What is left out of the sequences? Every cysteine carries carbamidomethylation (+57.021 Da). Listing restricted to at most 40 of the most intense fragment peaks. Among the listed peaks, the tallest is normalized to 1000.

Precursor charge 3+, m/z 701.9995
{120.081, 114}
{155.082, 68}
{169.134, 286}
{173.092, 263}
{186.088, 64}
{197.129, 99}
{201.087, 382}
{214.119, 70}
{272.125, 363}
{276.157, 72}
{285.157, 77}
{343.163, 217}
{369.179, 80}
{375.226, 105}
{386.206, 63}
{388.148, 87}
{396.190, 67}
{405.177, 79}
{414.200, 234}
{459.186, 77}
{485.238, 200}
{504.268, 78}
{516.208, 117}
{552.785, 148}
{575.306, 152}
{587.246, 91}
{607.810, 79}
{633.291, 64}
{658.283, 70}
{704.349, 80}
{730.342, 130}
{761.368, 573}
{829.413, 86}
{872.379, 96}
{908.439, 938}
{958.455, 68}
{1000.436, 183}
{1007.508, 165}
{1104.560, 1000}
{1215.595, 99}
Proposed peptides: {"AEAAAASDGQQPVFGEAEVEK": "99%"}
Modified residues: none
Theoretical neutral mass: 2102.9756 Da
Precursor error: +0.5 ppm
Matched intensity: 88%
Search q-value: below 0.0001
Protein: ADP,ATP carrier protein (KIW84_077087, A0A9D4W1I7)
Measured neutral mass: 2102.977 Da
Fragment ions: 120.081 is immonium F | 169.134 is internal-PV-CO | 173.092 is a2 | 186.088 is internal-GQ | 197.129 is internal-PV | 201.087 is b2 | 214.119 is internal-AAA | 272.125 is b3 | 276.157 is y2 | 285.157 is internal-AAAA | 343.163 is b4 | 375.226 is y3 | 386.206 is a5 | 388.148 is internal-SDGQ | 396.190 is b5-H2O | 405.177 is internal-FGEA | 414.200 is b5 | 485.238 is b6 | 504.268 is y4 | 552.785 is y10(2+) | 575.306 is y5 | 607.810 is y11-H2O(2+) | 704.349 is y6 | 761.368 is y7 | 872.379 is b10 | 908.439 is y8 | 1000.436 is b11 | 1007.508 is y9 | 1104.560 is y10 | 1215.595 is y11-NH3

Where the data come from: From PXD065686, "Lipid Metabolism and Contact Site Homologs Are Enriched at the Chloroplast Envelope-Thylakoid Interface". The analysed material came from Lathyrus oleraceus. Conditions of this sample: material: chloroplast membrane fraction; extract: sucrose gradient membrane fraction, in-gel tryptic digest. The peptides come from proteins digested with trypsin. The mass spectrometer used for acquisition was Orbitrap Eclipse.